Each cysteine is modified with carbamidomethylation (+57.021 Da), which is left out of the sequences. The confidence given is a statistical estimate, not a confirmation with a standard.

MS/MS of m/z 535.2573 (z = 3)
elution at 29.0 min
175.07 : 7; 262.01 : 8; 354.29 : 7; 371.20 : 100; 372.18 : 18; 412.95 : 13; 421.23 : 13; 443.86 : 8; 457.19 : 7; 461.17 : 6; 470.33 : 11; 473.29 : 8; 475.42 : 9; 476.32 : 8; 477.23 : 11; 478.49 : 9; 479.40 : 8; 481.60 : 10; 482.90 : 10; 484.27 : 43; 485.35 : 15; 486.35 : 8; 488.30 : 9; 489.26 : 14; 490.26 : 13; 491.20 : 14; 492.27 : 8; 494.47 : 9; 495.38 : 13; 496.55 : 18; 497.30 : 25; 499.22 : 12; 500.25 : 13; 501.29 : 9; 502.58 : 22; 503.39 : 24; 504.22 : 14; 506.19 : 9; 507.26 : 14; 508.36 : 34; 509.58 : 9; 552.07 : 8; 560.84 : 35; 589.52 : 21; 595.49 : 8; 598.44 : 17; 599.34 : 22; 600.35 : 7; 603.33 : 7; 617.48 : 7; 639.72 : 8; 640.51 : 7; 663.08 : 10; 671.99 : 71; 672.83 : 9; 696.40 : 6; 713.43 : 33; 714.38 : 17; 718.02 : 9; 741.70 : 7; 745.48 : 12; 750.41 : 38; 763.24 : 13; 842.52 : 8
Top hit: NM(+15.99)M(+15.99)EPQKNDIPVR - 98%
Chemical formula: C65H110N20O23S2
Explained intensity: 45%
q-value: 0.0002
Species: Trypanosoma cruzi
Precursor neutral mass: 1602.750 Da
Peaks accounted for: 371.20 y3+, 671.99 y11++, 484.27 y4+, 560.84 b9++, 713.43 y6+, 503.39 b8++, 599.34 y5+, 372.18 y3+ M+1, 598.44 y10++, 714.38 y6+ M+1, 763.24 b6+, 421.23 y7++, 745.48 y12++, 262.01 b2+, 175.07 y1+, 617.48 b10++, 600.35 y5+ M+1, 696.40 y6-NH3+

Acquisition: Sample: Trypanosoma cruzi Dm28c. Experimental condition: strain: Dm28c; genotype: wild type. Proteolysis was carried out with trypsin. MS/MS acquired on LTQ Orbitrap XL ETD. Fragments were measured at unit resolution, so match them within 0.5 m/z.